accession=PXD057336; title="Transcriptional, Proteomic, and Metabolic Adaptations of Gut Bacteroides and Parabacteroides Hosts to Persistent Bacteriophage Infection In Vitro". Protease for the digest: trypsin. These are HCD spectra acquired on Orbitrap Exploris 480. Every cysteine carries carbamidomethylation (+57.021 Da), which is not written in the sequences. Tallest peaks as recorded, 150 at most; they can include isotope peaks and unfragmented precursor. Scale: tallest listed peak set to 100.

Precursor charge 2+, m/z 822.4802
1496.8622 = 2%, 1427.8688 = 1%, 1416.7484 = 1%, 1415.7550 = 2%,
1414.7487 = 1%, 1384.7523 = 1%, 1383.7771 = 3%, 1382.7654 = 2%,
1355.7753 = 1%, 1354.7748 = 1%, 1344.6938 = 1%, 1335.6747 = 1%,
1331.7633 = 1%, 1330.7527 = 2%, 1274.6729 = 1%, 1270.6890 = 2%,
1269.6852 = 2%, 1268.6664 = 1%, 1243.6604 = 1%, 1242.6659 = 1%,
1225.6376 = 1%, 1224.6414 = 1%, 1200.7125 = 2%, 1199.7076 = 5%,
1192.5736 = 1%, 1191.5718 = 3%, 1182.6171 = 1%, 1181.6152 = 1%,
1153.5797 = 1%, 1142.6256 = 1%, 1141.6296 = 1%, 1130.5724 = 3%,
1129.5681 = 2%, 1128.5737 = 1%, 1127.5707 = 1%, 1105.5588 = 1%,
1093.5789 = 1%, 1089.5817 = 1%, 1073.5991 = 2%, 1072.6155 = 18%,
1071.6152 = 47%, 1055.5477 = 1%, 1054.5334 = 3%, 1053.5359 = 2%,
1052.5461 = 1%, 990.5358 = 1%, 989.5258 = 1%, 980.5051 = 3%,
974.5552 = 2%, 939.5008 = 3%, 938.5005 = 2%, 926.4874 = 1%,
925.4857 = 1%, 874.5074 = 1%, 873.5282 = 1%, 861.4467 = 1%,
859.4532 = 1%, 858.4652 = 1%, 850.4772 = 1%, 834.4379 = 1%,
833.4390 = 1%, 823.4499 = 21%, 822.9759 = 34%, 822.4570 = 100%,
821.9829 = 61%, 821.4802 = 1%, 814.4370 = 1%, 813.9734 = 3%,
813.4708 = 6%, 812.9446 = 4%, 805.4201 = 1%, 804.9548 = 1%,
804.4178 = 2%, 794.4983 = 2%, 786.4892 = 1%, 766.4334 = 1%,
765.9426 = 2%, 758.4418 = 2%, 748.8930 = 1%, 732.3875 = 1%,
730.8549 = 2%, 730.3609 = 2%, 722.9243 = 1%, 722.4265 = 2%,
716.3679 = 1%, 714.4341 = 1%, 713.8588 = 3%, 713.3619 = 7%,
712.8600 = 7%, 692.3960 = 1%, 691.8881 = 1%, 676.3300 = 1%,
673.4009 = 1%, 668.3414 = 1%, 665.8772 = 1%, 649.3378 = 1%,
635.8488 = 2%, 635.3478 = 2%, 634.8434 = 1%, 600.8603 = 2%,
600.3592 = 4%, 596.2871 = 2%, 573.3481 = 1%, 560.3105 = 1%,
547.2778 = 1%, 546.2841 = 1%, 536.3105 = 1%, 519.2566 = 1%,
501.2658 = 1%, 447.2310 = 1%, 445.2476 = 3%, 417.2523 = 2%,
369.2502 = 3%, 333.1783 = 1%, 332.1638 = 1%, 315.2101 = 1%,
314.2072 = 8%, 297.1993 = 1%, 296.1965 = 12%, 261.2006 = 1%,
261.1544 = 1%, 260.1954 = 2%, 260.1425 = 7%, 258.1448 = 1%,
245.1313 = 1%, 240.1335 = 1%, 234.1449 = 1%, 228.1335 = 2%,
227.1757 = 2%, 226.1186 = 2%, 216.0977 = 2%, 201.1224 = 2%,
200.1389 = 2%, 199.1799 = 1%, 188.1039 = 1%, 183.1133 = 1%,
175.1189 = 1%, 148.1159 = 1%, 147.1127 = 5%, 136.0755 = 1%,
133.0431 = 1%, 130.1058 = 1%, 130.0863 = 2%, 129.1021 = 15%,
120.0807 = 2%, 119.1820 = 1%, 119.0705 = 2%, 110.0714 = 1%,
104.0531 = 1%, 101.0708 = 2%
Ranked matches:
- LSLMKPTSIIINTGR, 90%
- LSLMKPTSILINTGR, 10%
Mass alone cannot separate the I and L versions.
PTMs: none; Elemental formula: C72H130N20O21S; Precursor mass error: +1.1 ppm; Explained intensity: 28%; Cleavages seen: 11 of 14; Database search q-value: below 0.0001; Observed mass: 1642.946 Da; Order taken from the database: T7-S8, N12-G14
Explained peaks under the best match:
104.0531: Imm-M
175.1189: y1+
183.1133: b2-H2O+
188.1039: internal-NT-CO
199.1799: internal-II-CO
200.1389: internal-IN-CO
201.1224: b2+
216.0977: internal-NT
227.1757: internal-II
228.1335: internal-IN
245.1313: internal-LM
260.1425: internal-MK
296.1965: b3-H2O+
297.1993: b3-H2O+ 13C
314.2072: b3+
315.2101: b3+ 13C
332.1638: internal-SLM
417.2523: a4+
445.2476: b4+
447.2310: y4+
536.3105: y10++
560.3105: y5+
573.3481: b5+
600.3592: y11++
600.8603: y11++ 13C
665.8772: y12++
673.4009: y6+
722.4265: y13++
722.9243: y13++ 13C
765.9426: y14++
786.4892: y7+
813.4708: parent-H2O++
813.9734: parent-H2O++ 13C
858.4652: b8+
974.5552: y9+
1071.6152: y10+
1072.6155: y10+ 13C
1199.7076: y11+
1200.7125: y11+ 13C
1330.7527: y12+
1331.7633: y12+ 13C